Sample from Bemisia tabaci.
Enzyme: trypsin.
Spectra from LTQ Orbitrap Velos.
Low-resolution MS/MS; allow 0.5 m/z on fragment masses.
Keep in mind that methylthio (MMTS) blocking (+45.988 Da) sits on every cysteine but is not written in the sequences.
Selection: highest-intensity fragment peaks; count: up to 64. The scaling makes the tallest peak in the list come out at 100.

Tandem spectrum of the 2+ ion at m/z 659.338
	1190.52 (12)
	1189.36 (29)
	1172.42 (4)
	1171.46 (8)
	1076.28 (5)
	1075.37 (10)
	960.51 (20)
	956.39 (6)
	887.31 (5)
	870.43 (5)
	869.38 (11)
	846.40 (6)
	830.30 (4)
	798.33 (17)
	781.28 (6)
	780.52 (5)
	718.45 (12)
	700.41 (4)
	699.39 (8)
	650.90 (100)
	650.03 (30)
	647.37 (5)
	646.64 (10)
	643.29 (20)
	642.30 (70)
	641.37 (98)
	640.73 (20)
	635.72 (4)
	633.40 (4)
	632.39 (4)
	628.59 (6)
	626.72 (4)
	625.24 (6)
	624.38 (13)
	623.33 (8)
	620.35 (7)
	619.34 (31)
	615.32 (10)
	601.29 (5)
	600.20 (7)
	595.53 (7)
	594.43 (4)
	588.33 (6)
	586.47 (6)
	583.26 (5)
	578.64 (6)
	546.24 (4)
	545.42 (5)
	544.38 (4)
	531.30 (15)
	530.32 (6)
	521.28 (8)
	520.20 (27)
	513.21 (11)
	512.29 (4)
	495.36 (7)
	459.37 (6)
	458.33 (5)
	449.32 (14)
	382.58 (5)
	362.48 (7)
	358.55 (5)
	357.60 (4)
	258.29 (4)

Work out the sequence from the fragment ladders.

The precursor appears at m/z 659.338 with charge 2+; its neutral mass is 1316.661 Da.

y series (read from the C-terminus; start 19.018, water plus a proton):
y? 449.32: +430.30 = a gap, not read here
y? 520.20: +70.88 = A
y? 619.34: +99.14 = V
y? 718.45: +99.11 = V
y? 846.40: +127.95 = K/Q
y? 960.51: +114.11 = N
y? 1075.37: +114.86 = D
y? 1189.36: +113.99 = N
The last y ion falls 128.31 short of MH+, which corresponds to K/Q

Beginning at a proton (1.007), read the b ions from the N-terminus:
b? 600.20: +599.19 = a gap, not read here
b? 699.39: +99.19 = V
b? 798.33: +98.94 = V
b? 869.38: +71.05 = A
b? 956.39: +87.01 = S
b? 1171.46: +215.07 = a gap that may be K/Q + S, or N + T (this step gives no order)
Last b ion to whole peptide (MH+, less water): 128.20 = K/Q

These singly charged ions give only part of the sequence: (K/Q)NDN(K/Q)VVAS<gap 215.07>(K/Q).

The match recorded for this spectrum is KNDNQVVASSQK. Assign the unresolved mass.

- SQ: calculated 215.091, observed 215.07
Total: 1316.668 Da calculated, 1316.661 Da from the precursor.

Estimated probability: 99%
Assigned peaks: y4 = 449.32; y5 = 520.20; y5 M+1 = 521.28; b5-17 = 583.26; b5 = 600.20; y6 = 619.34; y6 M+1 = 620.35; precursor-18^2 = 650.03; b6 = 699.39; y7 = 718.45; b7-17 = 781.28; b7 = 798.33; y8 = 846.40; b8 = 869.38; b8 M+1 = 870.43; b9 = 956.39; y9 = 960.51; y10 = 1075.37; y10 M+1 = 1076.28; b11 = 1171.46; y11 = 1189.36; y11 M+1 = 1190.52